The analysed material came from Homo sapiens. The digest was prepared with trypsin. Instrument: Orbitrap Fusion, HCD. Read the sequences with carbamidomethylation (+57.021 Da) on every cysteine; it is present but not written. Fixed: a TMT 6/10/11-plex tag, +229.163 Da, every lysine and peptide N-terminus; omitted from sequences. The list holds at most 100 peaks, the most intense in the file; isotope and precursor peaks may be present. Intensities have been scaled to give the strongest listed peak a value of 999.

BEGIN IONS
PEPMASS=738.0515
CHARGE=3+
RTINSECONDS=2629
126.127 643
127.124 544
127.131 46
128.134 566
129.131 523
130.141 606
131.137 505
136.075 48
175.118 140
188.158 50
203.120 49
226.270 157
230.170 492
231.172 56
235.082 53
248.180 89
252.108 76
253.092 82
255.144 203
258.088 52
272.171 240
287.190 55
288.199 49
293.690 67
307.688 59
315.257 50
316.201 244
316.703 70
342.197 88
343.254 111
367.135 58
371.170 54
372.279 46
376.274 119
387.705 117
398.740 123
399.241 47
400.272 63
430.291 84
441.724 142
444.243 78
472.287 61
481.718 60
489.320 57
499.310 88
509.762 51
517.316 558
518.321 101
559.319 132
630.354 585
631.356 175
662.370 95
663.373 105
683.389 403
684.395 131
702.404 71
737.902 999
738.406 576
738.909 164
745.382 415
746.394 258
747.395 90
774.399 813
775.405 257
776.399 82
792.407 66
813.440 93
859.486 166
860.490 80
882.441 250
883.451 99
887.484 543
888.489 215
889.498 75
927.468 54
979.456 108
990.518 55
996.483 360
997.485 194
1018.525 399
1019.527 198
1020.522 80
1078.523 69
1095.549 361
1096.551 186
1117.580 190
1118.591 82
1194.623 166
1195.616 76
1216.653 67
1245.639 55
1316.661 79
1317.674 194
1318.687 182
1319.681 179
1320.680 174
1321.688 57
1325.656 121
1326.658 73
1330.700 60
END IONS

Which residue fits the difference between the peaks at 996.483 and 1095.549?
They sit 99.066 apart, and that matches valine (V) (residue mass 99.068).

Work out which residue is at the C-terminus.
The residue is arginine (R).

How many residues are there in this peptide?
18 residues in total.

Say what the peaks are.
175.118: y1 | 272.171: y2 | 472.287: y4 | 559.319: y5 | 630.354: y6 | 745.382: y7 | 882.441: y8 | 441.724: y8++ | 996.483: y9 | 1095.549: y10 | 1194.623: y11 | 1325.656: y12 | 343.254: b1 | 517.316: b3 | 774.399: b5 | 887.484: b6 | 1018.525: b7 | 1117.580: b8 | 1216.653: b9 | 1330.700: b10 | 255.144: y2-NH3 | 979.456: y9-NH3 | 1078.523: y10-NH3 | 499.310: b3-H2O | 315.257: a1 | 489.320: a3 | 859.486: a6 | 252.108: NH internal | 253.092: HD internal | 258.088: PC internal | 367.135: NHD internal | 230.170: cleaved tag | 126.127: tag reporter | 127.124: tag reporter | 127.131: tag reporter | 128.134: tag reporter | 129.131: tag reporter | 130.141: tag reporter | 131.137: tag reporter | 231.172: cleaved tag iso1 | 518.321: b3 iso1 | 631.356: y6 iso1 | 775.405: b5 iso1 | 860.490: a6 iso1 | 883.451: y8 iso1 | 888.489: b6 iso1 | 889.498: b6 iso2 | 997.485: y9 iso1 | 1019.527: b7 iso1 | 1020.522: b7 iso2 | 1096.551: y10 iso1 | 1118.591: b8 iso1 | 1195.616: y11 iso1 | 1326.658: y12 iso1

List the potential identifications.
LSSPCIMVVNHDASSIPR
Match confidence: very strong, 99%